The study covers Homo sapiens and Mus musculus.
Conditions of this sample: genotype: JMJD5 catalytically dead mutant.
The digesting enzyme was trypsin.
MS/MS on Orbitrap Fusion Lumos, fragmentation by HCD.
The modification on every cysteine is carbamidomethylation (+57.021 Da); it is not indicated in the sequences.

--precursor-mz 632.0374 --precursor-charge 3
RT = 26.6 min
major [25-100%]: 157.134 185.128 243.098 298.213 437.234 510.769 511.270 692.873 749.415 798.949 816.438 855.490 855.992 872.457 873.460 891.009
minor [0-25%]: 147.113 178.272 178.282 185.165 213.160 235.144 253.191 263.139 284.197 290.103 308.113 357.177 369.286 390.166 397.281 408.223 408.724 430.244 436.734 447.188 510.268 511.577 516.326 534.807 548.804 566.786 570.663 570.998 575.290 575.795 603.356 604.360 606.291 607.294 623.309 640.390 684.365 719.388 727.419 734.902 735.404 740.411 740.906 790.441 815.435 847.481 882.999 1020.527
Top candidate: IAIVLGRTQNTSLSRHK
Est. probability: 99%
Elemental formula: C81H144N28O24
Precursor mass error: -0.2 ppm
Matched intensity: 51%
Bonds covered: 8 of 16
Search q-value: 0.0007
Source protein: Acyl-CoA dehydrogenase family member 11 (ACAD11, Q709F0)
Residues whose order the peaks leave open: G6-T11, L13-H16
Peak labels: 147.11 (y1); 157.13 (a2); 185.13 (b2); 185.17 (int IV-CO); 213.16 (int IV); 284.20 (int AIV); 298.21 (b3); 369.29 (a4); 397.28 (b4); 570.66 (y15^3); 571.00 (y15^3 13C); 640.39 (y5); 684.37 (y12-NH3^2); 692.87 (y12^2); 727.42 (y6); 740.41 (y13-H2O^2); 740.91 (y13-NH3^2); 749.42 (y13^2); 790.44 (y14-NH3^2); 798.95 (y14^2); 855.49 (y15^2); 855.99 (y15^2 13C); 891.01 (y16^2)